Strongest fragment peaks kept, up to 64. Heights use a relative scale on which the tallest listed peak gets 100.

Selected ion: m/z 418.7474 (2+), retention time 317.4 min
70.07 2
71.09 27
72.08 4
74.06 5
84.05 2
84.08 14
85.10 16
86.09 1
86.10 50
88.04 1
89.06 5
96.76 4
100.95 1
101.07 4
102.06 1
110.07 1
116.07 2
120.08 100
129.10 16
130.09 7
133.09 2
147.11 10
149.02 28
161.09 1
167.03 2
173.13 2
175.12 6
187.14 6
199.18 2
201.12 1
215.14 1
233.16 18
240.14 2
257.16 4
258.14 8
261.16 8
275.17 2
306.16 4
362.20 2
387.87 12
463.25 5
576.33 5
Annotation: 147.11 (y1 +K); 362.20 (y3 +TN); 463.25 (y4 +T); 261.16 (b2 +LF); 576.33 (b5 +LTT); 129.10 (y1-H2O); 130.09 (y1-NH3); 233.16 (a2); 187.14 (LT-CO internal); 215.14 (LT internal); 74.06 (imm T); 84.08 (imm K-NH3); 86.10 (imm L/I); 120.08 (imm F)
First choice: LFLTTNK [probable, 95%]
Chemical formula: C39H65N9O11; Theoretical neutral mass: 835.4804 Da; Mass error: -0.1 ppm; Matched intensity: 63%; Cleavages seen: 5 of 6; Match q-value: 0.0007; Neutral mass: 835.480 Da; Order taken from the database: L1-F2

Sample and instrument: Source organism: Trichoplax sp. H2. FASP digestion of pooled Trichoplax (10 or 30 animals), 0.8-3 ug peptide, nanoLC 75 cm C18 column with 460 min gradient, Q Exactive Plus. Sample details: material: whole animals. Digestion of the proteins employed trypsin. The technique used to fragment the peptides was HCD.